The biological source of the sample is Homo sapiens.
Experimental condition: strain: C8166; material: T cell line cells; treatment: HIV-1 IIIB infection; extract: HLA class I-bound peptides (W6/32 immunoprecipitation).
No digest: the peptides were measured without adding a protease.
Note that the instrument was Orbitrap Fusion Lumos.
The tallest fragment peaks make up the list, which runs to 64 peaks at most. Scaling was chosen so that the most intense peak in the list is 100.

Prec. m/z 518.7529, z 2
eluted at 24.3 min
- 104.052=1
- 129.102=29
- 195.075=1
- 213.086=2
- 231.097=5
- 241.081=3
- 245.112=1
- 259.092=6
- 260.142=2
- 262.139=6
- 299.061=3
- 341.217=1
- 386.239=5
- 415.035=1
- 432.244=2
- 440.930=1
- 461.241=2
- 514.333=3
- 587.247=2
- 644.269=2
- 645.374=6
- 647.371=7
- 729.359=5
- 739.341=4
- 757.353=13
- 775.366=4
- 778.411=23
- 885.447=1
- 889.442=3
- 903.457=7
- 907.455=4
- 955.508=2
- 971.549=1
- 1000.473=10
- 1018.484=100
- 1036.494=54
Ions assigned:
Imm-M	104.052
a2	231.097
b2-H2O	241.081
y2-NH3	245.112
b2	259.092
y5(2+)	260.142
y2	262.139
int(KSGL)	386.239
y4	432.244
b5-H2O	587.247
b6-H2O	644.269
y6	647.371
b7-H2O	757.353
b7	775.366
y7	778.411
b8-H2O	885.447
y8-H2O	889.442
b8	903.457
y8	907.455
prec	1036.494
Peptide call: EEMKSGLKD
Chance of being right: 99%
PTMs: none
Chemical formula: C42H73N11O17S
Theoretical neutral mass: 1035.4907 Da
Explained intensity: 47%
Bond coverage: 7 of 8
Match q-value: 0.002
Measured neutral mass: 1035.491 Da